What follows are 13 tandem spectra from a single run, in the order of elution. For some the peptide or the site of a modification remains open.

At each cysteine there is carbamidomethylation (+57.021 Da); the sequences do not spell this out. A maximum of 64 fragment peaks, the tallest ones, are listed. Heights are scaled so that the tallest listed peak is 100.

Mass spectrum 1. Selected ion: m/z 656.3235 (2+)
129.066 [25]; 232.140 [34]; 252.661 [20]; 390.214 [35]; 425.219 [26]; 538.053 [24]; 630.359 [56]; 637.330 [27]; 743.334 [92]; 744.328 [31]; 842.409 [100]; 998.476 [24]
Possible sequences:
- GAANGVVSHENTR: 90%
Calculated monoisotopic mass: 1310.6327 Da | Bond coverage: 4 of 12 | Taxon: Streptococcus pneumoniae
Matched peaks: b2 = 129.066, y3 = 390.214, y6 = 743.334, y7 = 842.409

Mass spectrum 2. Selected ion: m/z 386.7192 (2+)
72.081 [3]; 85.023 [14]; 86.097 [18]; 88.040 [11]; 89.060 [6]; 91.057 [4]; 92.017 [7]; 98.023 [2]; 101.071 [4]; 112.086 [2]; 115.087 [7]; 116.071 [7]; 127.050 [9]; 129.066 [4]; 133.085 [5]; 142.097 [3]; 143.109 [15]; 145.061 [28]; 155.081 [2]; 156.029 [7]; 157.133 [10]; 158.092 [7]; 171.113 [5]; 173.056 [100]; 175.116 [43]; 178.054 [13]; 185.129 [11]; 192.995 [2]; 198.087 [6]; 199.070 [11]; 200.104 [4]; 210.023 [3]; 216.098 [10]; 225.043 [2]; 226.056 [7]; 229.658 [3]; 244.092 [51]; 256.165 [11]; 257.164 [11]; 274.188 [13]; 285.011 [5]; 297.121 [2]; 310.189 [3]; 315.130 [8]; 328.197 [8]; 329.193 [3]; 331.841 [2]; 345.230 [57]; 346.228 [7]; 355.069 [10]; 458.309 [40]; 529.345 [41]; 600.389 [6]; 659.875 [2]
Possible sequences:
- DGAALAVR: 99%
Calculated monoisotopic mass: 771.4239 Da | Bond coverage: 5 of 7 | Taxon: Streptococcus pneumoniae
Matched peaks: immonium V = 72.081, immonium L/I = 86.097, a1 = 88.040, GA-CO internal = 101.071, immonium R-NH3 = 112.086, GA internal = 129.066, a2 = 145.061, AL-CO internal = 157.133, y1-NH3 = 158.092, AV internal = 171.113, b2 = 173.056, y1 = 175.116, AL internal = 185.129, GAA internal = 200.104, a3 = 216.098, y4++ = 229.658, b3 = 244.092, AAL internal = 256.165, y2-NH3 = 257.164, y2 = 274.188, b4-H2O = 297.121, b4 = 315.130, y3-NH3 = 328.197, y4 = 458.309, y5 = 529.345, y6 = 600.389

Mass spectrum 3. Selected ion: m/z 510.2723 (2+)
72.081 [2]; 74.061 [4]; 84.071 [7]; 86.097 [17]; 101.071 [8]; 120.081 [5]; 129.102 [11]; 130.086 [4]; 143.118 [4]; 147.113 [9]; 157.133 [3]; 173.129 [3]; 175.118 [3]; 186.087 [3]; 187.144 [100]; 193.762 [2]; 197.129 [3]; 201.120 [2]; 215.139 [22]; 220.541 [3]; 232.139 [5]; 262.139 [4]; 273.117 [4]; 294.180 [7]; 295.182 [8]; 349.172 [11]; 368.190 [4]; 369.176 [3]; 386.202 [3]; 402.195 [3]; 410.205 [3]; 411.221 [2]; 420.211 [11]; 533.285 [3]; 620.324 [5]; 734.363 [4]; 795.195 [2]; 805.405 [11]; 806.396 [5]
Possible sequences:
- TLANSLASDK: 99%
Calculated monoisotopic mass: 1018.5295 Da | Bond coverage: 7 of 9 | Taxon: Streptococcus pneumoniae
Matched peaks: a1 = 74.061, immonium L/I = 86.097, y1-H2O = 129.102, y1-NH3 = 130.086, y1 = 147.113, AN internal = 186.087, a2 = 187.144, b2-H2O = 197.129, b2 = 215.139, y2 = 262.139, ANS internal = 273.117, y3 = 349.172, LANS internal = 386.202, y4-H2O = 402.195, y4 = 420.211, y6 = 620.324, y7 = 734.363, y8 = 805.405

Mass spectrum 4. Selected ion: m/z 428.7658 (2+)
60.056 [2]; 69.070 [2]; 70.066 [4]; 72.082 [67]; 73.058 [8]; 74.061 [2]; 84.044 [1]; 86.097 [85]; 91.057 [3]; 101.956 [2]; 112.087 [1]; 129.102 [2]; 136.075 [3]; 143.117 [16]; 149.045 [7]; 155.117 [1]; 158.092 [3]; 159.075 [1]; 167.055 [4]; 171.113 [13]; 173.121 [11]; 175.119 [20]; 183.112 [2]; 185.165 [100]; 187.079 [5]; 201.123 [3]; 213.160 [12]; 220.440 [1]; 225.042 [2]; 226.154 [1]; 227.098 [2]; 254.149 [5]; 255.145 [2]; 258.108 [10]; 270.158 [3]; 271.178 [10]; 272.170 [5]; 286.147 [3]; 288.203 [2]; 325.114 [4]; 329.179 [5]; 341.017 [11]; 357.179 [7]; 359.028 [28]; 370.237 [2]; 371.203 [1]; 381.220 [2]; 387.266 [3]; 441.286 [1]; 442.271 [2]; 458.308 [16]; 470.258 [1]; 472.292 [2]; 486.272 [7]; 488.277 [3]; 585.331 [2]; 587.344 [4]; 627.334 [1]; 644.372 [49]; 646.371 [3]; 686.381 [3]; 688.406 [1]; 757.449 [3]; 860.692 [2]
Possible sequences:
- VIGEAVIR: 99%
Calculated monoisotopic mass: 855.5178 Da | Bond coverage: 6 of 7 | Taxon: Streptococcus pneumoniae
Matched peaks: immonium V = 72.082, immonium E-H2O = 84.044, immonium L/I = 86.097, immonium R-NH3 = 112.087, IG-CO internal = 143.117, y1-NH3 = 158.092, IG internal = 171.113, y1 = 175.119, a2 = 185.165, b2 = 213.160, GEA internal = 258.108, y2-NH3 = 271.178, y2 = 288.203, GEAV internal = 357.179, y4-NH3 = 441.286, y4 = 458.308, b5 = 470.258, y6 = 644.372, y7 = 757.449

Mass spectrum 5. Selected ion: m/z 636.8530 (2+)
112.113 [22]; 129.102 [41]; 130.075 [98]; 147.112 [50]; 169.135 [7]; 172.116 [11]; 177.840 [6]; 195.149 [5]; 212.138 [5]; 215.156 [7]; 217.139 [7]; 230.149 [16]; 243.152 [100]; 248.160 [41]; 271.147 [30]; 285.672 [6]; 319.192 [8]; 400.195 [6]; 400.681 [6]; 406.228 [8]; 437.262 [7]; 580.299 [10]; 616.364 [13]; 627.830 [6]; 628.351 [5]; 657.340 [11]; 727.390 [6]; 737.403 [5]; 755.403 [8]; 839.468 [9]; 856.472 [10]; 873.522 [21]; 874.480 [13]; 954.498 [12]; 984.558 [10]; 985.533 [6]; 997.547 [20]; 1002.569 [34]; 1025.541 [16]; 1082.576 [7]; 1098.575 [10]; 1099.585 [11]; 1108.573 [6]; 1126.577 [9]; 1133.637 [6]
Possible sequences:
- VTNIPMAQVATK: 55%
- something unlisted: 45%
Matched peaks: y1-H2O = 129.102, y1 = 147.112, y2-H2O = 230.149, y2 = 248.160, y3 = 319.192, p-NH3++ = 628.351, b7 = 727.390, b9 = 954.498, a10 = 997.547, b10 = 1025.541, b11-H2O = 1108.573, b11 = 1126.577

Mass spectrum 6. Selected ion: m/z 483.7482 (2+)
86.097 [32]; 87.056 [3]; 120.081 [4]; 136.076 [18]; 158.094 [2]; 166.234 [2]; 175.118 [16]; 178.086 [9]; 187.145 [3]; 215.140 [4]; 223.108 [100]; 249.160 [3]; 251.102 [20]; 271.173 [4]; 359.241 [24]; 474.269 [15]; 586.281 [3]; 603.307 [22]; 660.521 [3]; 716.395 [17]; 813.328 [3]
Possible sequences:
- SYIEDALR: 99%
Calculated monoisotopic mass: 965.4818 Da | Bond coverage: 5 of 7 | Taxon: Streptococcus pneumoniae
Matched peaks: immonium L/I = 86.097, immonium Y = 136.076, y1-NH3 = 158.094, y1 = 175.118, a2 = 223.108, b2 = 251.102, y2-NH3 = 271.173, y3 = 359.241, y4 = 474.269, y5-NH3 = 586.281, y5 = 603.307, y6 = 716.395

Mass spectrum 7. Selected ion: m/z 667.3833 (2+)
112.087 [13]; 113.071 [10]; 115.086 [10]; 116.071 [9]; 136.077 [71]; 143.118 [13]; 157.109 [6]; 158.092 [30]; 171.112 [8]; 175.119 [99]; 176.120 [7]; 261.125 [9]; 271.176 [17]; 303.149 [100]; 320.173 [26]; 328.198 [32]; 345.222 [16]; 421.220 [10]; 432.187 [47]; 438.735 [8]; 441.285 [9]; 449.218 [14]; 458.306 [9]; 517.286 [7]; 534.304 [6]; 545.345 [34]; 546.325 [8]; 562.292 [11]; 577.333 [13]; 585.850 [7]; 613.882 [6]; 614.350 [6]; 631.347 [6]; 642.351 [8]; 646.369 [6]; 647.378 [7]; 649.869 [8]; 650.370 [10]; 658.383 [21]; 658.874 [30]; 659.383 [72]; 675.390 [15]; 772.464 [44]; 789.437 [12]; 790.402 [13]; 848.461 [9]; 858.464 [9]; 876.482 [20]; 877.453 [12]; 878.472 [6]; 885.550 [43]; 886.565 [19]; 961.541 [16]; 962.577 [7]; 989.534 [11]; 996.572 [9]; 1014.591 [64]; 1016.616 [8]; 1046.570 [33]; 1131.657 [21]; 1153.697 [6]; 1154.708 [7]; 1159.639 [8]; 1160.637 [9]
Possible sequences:
- YRELINSLGLR: 99%
Calculated monoisotopic mass: 1332.7514 Da | Bond coverage: 10 of 10 | Taxon: Streptococcus pneumoniae
Matched peaks: immonium R-NH3 = 112.087, immonium Y = 136.077, LG-CO internal = 143.118, y1-H2O = 157.109, y1-NH3 = 158.092, LG internal = 171.112, y1 = 175.119, y2-NH3 = 271.176, b2-NH3 = 303.149, b2 = 320.173, y3-NH3 = 328.198, y3 = 345.222, a3 = 421.220, b3-NH3 = 432.187, b7++ = 438.735, y4-NH3 = 441.285, b3 = 449.218, y4 = 458.306, a4 = 534.304, y5 = 545.345, b4 = 562.292, y10-NH3++ = 577.333, y10++ = 585.850, y6-NH3 = 642.351, p-H2O++ = 658.383, p-NH3++ = 658.874, y6 = 659.383, b5 = 675.390, y7 = 772.464, b6 = 789.437, y8 = 885.550, a8 = 961.541, b8 = 989.534, y9-H2O = 996.572, y9 = 1014.591, b9 = 1046.570, a10 = 1131.657, b10 = 1159.639, b10 13C = 1160.637

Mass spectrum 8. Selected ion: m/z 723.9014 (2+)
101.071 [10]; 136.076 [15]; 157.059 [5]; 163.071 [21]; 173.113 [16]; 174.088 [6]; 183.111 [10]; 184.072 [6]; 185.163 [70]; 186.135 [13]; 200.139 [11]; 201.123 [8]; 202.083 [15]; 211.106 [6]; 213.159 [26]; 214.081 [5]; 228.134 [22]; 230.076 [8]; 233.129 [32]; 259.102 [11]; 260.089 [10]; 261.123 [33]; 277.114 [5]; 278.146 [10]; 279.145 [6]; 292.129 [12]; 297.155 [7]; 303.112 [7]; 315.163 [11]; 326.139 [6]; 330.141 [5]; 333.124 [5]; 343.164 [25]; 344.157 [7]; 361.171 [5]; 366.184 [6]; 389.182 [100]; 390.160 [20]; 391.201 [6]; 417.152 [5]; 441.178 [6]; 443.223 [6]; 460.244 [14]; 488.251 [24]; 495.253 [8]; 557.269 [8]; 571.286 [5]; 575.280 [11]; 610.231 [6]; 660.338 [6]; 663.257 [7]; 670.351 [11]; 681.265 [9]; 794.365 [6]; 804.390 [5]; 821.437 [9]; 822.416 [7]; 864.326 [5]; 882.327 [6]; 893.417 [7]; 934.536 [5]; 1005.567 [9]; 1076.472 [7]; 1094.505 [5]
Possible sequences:
- LNDVALVVQNAYK: 99%
Calculated monoisotopic mass: 1445.7878 Da | Bond coverage: 6 of 12 | Taxon: Streptococcus pneumoniae
Matched peaks: immonium Q = 101.071, immonium Y = 136.076, a2 = 200.139, b2-NH3 = 211.106, b2 = 228.134, a3 = 315.163, b3-NH3 = 326.139, b3 = 343.164, y4 = 495.253, y7 = 821.437, y8 = 934.536, y9 = 1005.567

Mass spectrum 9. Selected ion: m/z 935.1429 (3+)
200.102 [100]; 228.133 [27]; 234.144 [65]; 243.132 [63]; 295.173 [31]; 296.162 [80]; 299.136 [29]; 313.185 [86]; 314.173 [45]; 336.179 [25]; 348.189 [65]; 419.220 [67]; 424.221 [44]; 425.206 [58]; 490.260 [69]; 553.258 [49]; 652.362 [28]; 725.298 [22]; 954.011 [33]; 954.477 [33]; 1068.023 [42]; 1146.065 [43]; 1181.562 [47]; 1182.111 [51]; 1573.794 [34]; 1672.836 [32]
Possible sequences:
- QALEAGVIDAYVSERPEALTAEAANSK: 90%
Calculated monoisotopic mass: 2802.4036 Da | Bond coverage: 10 of 26 | Taxon: Streptococcus pneumoniae
Matched peaks: b2 = 200.102, AGV internal = 228.133, y2 = 234.144, LE internal = 243.132, b3-H2O = 295.173, b3-NH3 = 296.162, b3 = 313.185, y3 = 348.189, y4 = 419.220, b4-H2O = 424.221, b4-NH3 = 425.206, y5 = 490.260, b6-NH3 = 553.258, y20++ = 1068.023, y22++ = 1146.065, y15 = 1573.794, y16 = 1672.836

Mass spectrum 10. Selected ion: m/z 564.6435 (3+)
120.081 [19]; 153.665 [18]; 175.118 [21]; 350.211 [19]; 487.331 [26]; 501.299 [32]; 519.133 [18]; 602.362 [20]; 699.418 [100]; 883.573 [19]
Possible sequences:
- QTLLFSATMPDAIKR: 90%
Calculated monoisotopic mass: 1690.9076 Da | Bond coverage: 4 of 14 | Taxon: Streptococcus pneumoniae
Matched peaks: immonium F = 120.081, y1 = 175.118, y6++ = 350.211, y4 = 487.331, y5 = 602.362, y6 = 699.418

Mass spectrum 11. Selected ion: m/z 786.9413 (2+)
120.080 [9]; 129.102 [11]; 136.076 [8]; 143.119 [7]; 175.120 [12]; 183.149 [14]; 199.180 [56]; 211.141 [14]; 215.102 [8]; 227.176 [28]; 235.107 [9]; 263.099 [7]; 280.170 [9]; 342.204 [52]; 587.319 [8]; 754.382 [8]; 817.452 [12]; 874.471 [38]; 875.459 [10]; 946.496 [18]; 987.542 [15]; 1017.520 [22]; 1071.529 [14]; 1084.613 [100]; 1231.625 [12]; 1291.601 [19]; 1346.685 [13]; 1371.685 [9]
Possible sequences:
- LIDFPLSSLANAGVR: 99%
Calculated monoisotopic mass: 1571.8671 Da | Bond coverage: 7 of 14 | Taxon: Streptococcus pneumoniae
Matched peaks: immonium F = 120.080, y1 = 175.120, a2 = 199.180, b2 = 227.176, b3 = 342.204, y6 = 587.319, y9 = 874.471, y10 = 987.542, y11 = 1084.613, y13 = 1346.685

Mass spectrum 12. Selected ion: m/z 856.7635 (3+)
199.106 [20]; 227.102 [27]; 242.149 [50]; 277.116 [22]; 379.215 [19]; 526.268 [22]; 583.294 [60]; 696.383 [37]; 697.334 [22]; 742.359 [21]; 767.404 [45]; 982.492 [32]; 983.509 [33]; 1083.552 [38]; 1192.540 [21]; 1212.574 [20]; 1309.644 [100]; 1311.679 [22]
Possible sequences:
- LQLNDASLQFEPETSQALGFGFR: 90%
Calculated monoisotopic mass: 2567.2656 Da | Bond coverage: 12 of 22 | Taxon: Streptococcus pneumoniae
Matched peaks: EP-CO internal = 199.106, EP internal = 227.102, b2 = 242.149, FE internal = 277.116, y3 = 379.215, y4 = 526.268, y5 = 583.294, y6 = 696.383, b7 = 742.359, y7 = 767.404, y9 = 982.492, b9 = 983.509, y10 = 1083.552, y11 = 1212.574, y12 = 1309.644

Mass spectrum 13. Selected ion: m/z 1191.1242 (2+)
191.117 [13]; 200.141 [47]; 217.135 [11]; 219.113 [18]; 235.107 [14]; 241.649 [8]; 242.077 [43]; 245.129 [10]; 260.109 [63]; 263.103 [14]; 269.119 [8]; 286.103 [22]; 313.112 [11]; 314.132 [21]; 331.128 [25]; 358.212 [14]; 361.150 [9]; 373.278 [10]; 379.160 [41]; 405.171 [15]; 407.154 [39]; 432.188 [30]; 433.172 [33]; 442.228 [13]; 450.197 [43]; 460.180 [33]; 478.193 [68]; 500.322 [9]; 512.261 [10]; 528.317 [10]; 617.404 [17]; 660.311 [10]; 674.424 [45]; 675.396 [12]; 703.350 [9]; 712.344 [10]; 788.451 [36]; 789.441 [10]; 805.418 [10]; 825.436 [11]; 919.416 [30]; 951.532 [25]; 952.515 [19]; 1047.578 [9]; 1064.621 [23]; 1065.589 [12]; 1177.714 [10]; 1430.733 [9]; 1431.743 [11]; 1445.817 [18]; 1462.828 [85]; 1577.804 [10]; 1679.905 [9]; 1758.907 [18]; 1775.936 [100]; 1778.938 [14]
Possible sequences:
- GSDFAKPTDPTSLLYNGPFLLK: 99%
Calculated monoisotopic mass: 2380.2315 Da | Bond coverage: 12 of 21 | Taxon: Streptococcus pneumoniae
Matched peaks: FA-CO internal = 191.117, AK internal = 200.141, PF-CO internal = 217.135, FA internal = 219.113, DF-CO internal = 235.107, b3-H2O = 242.077, PF internal = 245.129, DF internal = 263.103, PTD internal = 314.132, PFL internal = 358.212, y3 = 373.278, a4 = 379.160, b4 = 407.154, YNGP internal = 432.188, KPTD internal = 442.228, a5 = 450.197, b5-H2O = 460.180, b5 = 478.193, y5 = 617.404, y6 = 674.424, b7 = 703.350, y14++ = 789.441, b9 = 919.416, y8 = 951.532, y17++ = 952.515, y9-NH3 = 1047.578, y9 = 1064.621, y10 = 1177.714, b14 = 1430.733, b14 13C = 1431.743, y13-NH3 = 1445.817, y13 = 1462.828, y16-NH3 = 1758.907, y16 = 1775.936

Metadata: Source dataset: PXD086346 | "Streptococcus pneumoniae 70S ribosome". The sample was taken from Streptococcus pneumoniae TIGR4. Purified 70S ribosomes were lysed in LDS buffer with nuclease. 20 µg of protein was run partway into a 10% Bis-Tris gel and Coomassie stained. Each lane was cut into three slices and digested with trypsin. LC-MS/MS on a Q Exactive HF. Experimental condition: strain: TIGR4; material: purified 70S ribosome; extract: in-gel trypsin digest, three gel slices. The digest was prepared with trypsin. MS/MS acquired on Q Exactive HF.